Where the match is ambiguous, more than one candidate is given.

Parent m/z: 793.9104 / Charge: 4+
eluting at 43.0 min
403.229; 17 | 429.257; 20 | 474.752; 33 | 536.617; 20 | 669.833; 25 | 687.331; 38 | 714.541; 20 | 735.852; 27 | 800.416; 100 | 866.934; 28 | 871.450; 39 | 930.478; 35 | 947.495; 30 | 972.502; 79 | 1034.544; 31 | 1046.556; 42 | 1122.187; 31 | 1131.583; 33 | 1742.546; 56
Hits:
* DIKEKYSGISYADLFQLASATAIEEAGGPK (60%)
* anything else (40%)
Precursor neutral mass: 3171.612 Da
Ions assigned: 669.833 [b12-NH3++]; 687.331 [y7]; 735.852 [b13++]; 800.416 [y8]; 871.450 [y9]; 972.502 [y10]; 1034.544 [b9]

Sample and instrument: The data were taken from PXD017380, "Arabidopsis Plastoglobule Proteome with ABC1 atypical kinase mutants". Species sampled: Arabidopsis thaliana. The sample: strain: Col-0; time: 2.5 weeks growth; medium: soil, 16 hour photoperiod. Proteins were subjected to digestion with trypsin. Measured on Q Exactive.